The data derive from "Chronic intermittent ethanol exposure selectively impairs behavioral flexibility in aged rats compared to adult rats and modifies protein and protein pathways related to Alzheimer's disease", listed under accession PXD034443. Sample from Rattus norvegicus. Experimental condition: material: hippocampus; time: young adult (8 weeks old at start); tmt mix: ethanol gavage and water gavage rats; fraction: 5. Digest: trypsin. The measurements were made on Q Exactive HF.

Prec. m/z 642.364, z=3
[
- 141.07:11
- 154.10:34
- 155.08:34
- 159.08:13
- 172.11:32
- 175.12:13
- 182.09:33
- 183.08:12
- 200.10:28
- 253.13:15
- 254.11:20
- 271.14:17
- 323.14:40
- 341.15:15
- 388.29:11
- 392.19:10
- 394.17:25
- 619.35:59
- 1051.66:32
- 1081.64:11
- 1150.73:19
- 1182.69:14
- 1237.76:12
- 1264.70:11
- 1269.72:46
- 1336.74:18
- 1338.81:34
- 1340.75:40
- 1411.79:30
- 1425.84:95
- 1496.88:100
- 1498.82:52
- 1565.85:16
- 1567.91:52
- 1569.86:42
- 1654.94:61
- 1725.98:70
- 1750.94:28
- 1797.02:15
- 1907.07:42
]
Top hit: QAASAASTSVK[TMTpro]PIFSR
P(correct): 99%
Formula: C78[13C]7H142N22[15N]2O26 | Calculated monoisotopic mass: 1924.0703 Da | Share of listed intensity explained: 61% | Protein match: NADH dehydrogenase [ubiquinone] 1 alpha subcomplex subunit 6 (Ndufa6, D4A3V2) | Neutral mass: 1924.070 Da
Labelled peaks: 1496.88 -> y11, 1425.84 -> y10, 1725.98 -> y14, 1654.94 -> y13, 619.35 -> y5, 1567.91 -> y12, 1338.81 -> y9, 182.09 -> b2-18, 172.11 -> a2, 1051.66 -> y6, 200.10 -> b2, 254.11 -> b3-17, 1150.73 -> y7, 271.14 -> b3, 253.13 -> b3-18, 1797.02 -> y15, 341.15 -> b4-17, 175.12 -> y1, 159.08 -> internal AS, 183.08 -> b2-17, 1237.76 -> y8, 141.07 -> internal AS-18, 392.19 -> y3-17